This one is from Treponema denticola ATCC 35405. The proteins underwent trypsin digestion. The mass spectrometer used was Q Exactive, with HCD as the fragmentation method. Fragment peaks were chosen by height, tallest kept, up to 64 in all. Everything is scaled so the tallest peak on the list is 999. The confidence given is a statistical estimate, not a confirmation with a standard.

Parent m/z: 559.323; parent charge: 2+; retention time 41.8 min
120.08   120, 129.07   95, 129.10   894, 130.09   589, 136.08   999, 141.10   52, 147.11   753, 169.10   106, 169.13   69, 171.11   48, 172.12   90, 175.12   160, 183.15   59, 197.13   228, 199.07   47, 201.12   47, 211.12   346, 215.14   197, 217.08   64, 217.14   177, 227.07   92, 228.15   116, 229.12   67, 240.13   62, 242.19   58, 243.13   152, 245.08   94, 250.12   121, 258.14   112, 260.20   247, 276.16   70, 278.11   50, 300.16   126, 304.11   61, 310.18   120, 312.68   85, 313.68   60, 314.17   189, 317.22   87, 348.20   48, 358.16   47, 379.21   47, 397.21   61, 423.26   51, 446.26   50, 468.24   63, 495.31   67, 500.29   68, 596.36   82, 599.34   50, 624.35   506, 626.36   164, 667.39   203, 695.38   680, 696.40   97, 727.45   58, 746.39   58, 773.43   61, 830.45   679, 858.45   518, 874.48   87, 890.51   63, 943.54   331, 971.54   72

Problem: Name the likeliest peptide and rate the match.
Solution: {"ARPAVEAYLK": "secure, 99%"}

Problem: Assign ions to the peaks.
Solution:
129.10 y1-H2O+
130.09 y1-NH3+
136.08 imm Y
141.10 int. PA-CO
147.11 y1+
169.10 int. PA
171.11 int. AV
201.12 int. VE-CO
211.12 b2-NH3+
228.15 b2+
229.12 int. VE
242.19 y2-H2O+
260.20 y2+
300.16 int. AVE
312.68 b6++
348.20 b7++
379.21 b4-NH3+
397.21 int. PAVE
423.26 y3+
468.24 int. PAVEA
495.31 b5+
596.36 a6+
624.35 b6+
667.39 a7+
695.38 b7+
830.45 a8+
858.45 b8+
890.51 y8+
943.54 a9+
971.54 b9+